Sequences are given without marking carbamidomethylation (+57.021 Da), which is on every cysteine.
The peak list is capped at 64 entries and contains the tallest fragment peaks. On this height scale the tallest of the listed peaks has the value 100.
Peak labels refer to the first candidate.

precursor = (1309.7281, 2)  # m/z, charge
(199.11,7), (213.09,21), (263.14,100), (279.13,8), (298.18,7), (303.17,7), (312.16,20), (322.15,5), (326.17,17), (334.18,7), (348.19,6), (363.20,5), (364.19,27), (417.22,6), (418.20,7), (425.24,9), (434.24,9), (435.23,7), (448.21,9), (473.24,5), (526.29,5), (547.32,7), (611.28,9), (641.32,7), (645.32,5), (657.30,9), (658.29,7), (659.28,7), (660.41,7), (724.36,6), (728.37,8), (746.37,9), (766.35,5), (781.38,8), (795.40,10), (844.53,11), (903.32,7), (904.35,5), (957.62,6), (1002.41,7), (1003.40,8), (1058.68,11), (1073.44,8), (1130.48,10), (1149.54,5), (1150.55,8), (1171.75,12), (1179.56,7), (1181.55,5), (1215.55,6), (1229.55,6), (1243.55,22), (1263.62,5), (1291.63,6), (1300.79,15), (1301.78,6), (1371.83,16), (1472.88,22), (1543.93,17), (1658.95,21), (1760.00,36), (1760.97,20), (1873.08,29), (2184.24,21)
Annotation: 312.16 int. PDV, 334.18 b3, 363.20 y3, 417.22 b4-18, 425.24 int. PDVL, 434.24 y4, 435.23 b4, 547.32 y5, 660.41 y6, 728.37 b7-18, 746.37 b7, 844.53 y8, 957.62 y9, 1058.68 y10, 1171.75 y11, 1300.79 y12, 1371.83 y13, 1472.88 y14, 1543.93 y15, 1658.95 y16, 1760.00 y17, 1873.08 y18, 2184.24 y21
Ranking:
#1 IGYTPDVLTDATAELTLALLLATSR, probability 99%
PTMs: none
Chemical formula: C117H196N28O39
Error: +7.7 ppm
Matched intensity: 41%
Protein match: Glyoxylate reductase/hydroxypyruvate reductase (733128, Q1HPN4)
Location: 122-146
Species: Bombyx mori

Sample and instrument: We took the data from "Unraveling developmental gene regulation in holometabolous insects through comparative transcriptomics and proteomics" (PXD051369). organism=Bombyx mori. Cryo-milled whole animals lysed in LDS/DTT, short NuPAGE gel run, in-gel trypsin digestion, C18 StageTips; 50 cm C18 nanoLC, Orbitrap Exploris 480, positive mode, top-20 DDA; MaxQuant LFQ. Sample conditions: material: whole animal; time: egg, freshly laid (white); stage: egg. Digestion was done with trypsin. The instrument was Orbitrap Exploris 480, and the fragmentation method was HCD.